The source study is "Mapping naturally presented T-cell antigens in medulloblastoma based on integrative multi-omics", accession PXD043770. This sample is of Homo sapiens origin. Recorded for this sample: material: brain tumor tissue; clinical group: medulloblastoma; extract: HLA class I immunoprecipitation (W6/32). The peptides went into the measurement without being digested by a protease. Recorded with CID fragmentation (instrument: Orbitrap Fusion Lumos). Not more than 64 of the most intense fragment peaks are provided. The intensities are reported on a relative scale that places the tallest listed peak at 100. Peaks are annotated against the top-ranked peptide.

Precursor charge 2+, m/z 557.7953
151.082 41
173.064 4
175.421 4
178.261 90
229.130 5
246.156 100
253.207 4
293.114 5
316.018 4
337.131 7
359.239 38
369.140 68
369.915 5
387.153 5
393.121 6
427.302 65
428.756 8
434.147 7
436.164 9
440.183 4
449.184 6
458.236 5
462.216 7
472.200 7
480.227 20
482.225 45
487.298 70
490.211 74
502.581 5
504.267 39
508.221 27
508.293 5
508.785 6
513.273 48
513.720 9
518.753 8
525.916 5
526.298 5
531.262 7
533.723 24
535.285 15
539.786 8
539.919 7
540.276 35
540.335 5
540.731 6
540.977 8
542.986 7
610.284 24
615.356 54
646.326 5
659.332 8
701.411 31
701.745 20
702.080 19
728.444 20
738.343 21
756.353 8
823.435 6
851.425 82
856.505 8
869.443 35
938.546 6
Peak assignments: 229.13 (y2-NH3) | 246.16 (y2) | 359.24 (y3) | 369.14 (b3-H2O) | 387.15 (b3) | 428.76 (y7++) | 482.23 (b4-H2O) | 487.30 (y4) | 504.27 (b8-H2O++) | 513.27 (b8++) | 610.28 (b5-H2O) | 615.36 (y5) | 728.44 (y6) | 738.34 (b6-H2O) | 756.35 (b6) | 851.43 (b7-H2O) | 856.51 (y7) | 869.44 (b7)
Interpretation: EEQLQQIRA
P(correct): 99%
Other contenders: -
Mods: none
Calculated monoisotopic mass: 1113.5778 Da
Error: -1.6 ppm
Intensity explained: 51%
Bond coverage: 7 of 8
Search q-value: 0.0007
Protein: Keratin, type I cytoskeletal 10 (KRT10, P13645)
Neutral mass: 1113.576 Da